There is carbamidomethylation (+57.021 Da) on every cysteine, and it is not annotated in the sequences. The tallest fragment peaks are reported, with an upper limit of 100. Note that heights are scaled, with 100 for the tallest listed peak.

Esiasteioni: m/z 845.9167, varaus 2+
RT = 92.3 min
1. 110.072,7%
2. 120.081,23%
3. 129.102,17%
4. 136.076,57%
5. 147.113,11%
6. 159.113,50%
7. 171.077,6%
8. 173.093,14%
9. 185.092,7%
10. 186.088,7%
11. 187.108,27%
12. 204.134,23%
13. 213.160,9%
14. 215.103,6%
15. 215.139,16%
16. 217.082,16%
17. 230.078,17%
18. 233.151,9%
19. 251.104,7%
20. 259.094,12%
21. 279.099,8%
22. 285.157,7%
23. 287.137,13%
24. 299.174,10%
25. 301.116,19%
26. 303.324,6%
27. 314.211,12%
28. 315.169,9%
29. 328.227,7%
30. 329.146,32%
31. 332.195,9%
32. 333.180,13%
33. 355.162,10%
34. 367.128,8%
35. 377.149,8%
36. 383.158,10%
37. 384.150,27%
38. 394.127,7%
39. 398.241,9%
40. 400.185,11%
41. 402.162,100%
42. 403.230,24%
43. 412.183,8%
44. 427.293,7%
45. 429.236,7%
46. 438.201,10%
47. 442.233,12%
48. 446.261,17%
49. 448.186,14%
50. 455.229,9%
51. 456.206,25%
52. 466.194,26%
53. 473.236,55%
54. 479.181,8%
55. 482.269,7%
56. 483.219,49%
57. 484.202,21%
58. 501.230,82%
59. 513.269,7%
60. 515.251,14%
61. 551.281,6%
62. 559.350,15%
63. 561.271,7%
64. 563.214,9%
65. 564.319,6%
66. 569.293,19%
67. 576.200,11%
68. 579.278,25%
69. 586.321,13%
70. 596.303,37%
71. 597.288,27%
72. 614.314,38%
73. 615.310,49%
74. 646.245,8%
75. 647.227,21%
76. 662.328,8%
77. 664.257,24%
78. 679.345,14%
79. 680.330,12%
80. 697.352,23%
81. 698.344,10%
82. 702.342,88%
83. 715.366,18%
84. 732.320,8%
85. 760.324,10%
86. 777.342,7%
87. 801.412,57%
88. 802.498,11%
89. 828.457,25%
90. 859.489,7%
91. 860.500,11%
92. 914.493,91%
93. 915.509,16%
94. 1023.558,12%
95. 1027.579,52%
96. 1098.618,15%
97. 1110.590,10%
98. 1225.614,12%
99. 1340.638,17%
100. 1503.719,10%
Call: TDFDNAILVSPDAGGAK - 0.98
Mods: none
Elemental formula: C73H115N19O27
Mass error: -1.3 ppm
Explained intensity: 36%
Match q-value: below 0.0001
Order not fixed by the main ion series: T1-D2, F3-D4, P11-D12, G14-A16
What each peak is: 120.081: Imm-F, 129.102: y1-H2O, 147.113: y1, 186.088: internal AGG, 217.082: b2, 299.174: internal NAI, 301.116: internal DNA, 315.169: y4-NH3, 332.195: y4, 377.149: internal FDN, 403.230: y5, 448.186: internal FDNA, 479.181: b4, 501.230: y6-NH3, 576.200: b5-NH3, 615.310: y7, 646.245: b6-H2O, 647.227: b6-NH3, 664.257: b6, 702.342: y8, 760.324: b7-NH3, 777.342: b7, 801.412: y9, 914.493: y10, 1027.579: y11, 1098.618: y12

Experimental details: Digestion: trypsin. Fragmentation was done with HCD.